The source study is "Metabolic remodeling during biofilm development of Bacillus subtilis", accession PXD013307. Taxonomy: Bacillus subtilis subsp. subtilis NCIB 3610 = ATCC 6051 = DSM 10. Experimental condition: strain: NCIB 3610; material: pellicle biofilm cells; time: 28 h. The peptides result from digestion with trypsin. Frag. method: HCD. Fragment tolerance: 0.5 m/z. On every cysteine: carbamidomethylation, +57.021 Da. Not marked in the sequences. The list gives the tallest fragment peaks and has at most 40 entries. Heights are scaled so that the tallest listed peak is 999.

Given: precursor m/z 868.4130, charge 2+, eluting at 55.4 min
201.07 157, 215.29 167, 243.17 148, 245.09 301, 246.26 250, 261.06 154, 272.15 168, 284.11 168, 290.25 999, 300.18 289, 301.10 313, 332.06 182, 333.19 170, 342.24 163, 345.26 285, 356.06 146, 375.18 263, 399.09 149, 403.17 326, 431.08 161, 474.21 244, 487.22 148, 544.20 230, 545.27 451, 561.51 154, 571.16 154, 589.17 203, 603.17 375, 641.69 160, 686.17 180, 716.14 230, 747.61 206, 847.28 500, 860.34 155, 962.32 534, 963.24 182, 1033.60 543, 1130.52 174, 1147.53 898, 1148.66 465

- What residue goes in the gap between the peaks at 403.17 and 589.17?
  The two peaks differ by 186.00; this matches tryptophan (W), residue mass 186.08.

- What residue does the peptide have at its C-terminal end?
  Residue: arginine (R).

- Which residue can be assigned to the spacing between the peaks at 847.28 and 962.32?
  Peak-to-peak difference 115.04; matches aspartate (D), residue mass 115.03.

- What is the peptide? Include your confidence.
  TGMLWNADMIEEVAR
Confidence: 0.99
Other contenders: none

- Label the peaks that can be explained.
  345.26 y3+; 474.21 y4+; 603.17 y5+; 716.14 y6+; 847.28 y7+; 962.32 y8+; 1033.60 y9+; 1147.53 y10+; 290.25 b3+; 403.17 b4+; 589.17 b5+; 1130.52 y10-NH3+; 272.15 b3-H2O+; 571.16 b5-H2O+; 686.17 b6-NH3+; 375.18 a4+; 963.24 y8+ isotope; 1148.66 y10+ isotope